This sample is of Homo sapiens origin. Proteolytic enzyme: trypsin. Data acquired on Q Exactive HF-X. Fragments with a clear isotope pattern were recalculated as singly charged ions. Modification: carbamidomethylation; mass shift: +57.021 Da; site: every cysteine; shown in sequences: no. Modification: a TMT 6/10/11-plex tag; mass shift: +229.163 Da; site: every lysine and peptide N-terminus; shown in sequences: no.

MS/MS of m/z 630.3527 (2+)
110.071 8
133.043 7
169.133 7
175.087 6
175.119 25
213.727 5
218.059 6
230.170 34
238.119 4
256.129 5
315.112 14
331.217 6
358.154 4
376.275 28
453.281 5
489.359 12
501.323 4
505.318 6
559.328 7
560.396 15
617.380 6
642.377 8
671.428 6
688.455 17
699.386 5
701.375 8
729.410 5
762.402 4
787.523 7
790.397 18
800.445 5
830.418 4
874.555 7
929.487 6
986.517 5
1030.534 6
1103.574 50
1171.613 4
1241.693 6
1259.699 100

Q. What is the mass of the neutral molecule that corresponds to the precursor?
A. Taking the proton mass 1.00728 off the m/z and then multiplying by 2 gives 1258.691 Da.

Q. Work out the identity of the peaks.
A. 133.043 is C(cam) immonium, 175.119 is y1, 230.170 is cleaved tag, 331.217 is b1, 453.281 is y4-NH3, 559.328 is b3, 701.375 is y6, 762.402 is a5, 790.397 is b5, 830.418 is y7, 929.487 is y8, 986.517 is b7, 1259.699 is prec

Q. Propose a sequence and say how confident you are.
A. TVEACPVVR (confidence 99%)